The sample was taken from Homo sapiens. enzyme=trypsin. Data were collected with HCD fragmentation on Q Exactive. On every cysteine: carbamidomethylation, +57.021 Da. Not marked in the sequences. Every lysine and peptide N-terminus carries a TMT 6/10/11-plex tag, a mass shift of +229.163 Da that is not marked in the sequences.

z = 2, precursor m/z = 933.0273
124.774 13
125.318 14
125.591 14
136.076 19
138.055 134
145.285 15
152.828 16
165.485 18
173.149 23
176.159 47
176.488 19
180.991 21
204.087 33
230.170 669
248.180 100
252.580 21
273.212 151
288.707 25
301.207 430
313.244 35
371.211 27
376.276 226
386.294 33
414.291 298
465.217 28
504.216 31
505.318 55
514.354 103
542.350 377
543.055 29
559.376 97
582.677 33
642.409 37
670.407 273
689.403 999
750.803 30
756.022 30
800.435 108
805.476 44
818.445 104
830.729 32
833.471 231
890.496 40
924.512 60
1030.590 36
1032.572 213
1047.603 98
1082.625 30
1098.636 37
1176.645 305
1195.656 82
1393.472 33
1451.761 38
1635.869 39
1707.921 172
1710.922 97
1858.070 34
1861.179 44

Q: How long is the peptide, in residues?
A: 12 residues in total.

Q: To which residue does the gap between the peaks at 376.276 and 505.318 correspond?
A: Gap 129.042: glutamate (E), residue mass 129.043.

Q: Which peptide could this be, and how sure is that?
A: ALQQYTLEPSEK (near certain)

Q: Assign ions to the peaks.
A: 136.076 imm Y; 230.170 intact tag; 273.212 a1; 301.207 b1; 376.276 y1; 386.294 a2; 414.291 b2; 505.318 y2; 514.354 a3; 542.350 b3; 642.409 a4; 670.407 b4; 689.403 y4; 800.435 y5-H2O; 805.476 a5; 818.445 y5; 833.471 b5; 924.512 precursor-NH3++; 1032.572 y7; 1047.603 b7; 1176.645 b8; 1451.761 y10

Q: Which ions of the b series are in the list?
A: b1, b2, b3, b4, b5, b7 and b8.

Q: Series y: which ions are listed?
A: y1, y2, y4, y5, y7 and y10.

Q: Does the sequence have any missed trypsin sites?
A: No.